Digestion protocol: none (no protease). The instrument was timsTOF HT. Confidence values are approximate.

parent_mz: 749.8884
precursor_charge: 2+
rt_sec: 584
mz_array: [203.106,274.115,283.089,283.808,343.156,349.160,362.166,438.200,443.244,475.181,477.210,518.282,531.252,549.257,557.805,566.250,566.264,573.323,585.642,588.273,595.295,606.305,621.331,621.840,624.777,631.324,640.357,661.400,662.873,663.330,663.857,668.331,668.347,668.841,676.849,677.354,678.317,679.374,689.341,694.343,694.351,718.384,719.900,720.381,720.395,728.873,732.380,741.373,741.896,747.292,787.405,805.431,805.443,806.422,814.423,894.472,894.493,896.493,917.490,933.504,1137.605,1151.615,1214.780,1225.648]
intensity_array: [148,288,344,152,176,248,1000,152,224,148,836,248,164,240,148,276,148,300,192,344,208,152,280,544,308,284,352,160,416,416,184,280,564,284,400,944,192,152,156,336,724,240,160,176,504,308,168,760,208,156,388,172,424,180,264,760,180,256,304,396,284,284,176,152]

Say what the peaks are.
362.166	y3
566.250	y5
694.351	y6
894.472	y8
668.347	y12++
477.210	b4
805.431	b7
933.504	b8
1137.605	b10
676.849	b12++
631.324	y11-NH3++
588.273	b5-NH3
787.405	b7-H2O
668.331	b12-NH3++
741.373	precursor-NH3++

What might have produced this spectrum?
YGQQKSLKGFSQQ
Estimated confidence: high

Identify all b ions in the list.
b4, b7, b8, b10 and b12.

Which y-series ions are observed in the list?
y3, y5, y6, y8 and y12.

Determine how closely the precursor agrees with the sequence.
Calculation gives m/z 749.8861, hence an error of +3.1 ppm.

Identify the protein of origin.
Svs2 protein (Semg1, Q3B802), residues 267 to 279.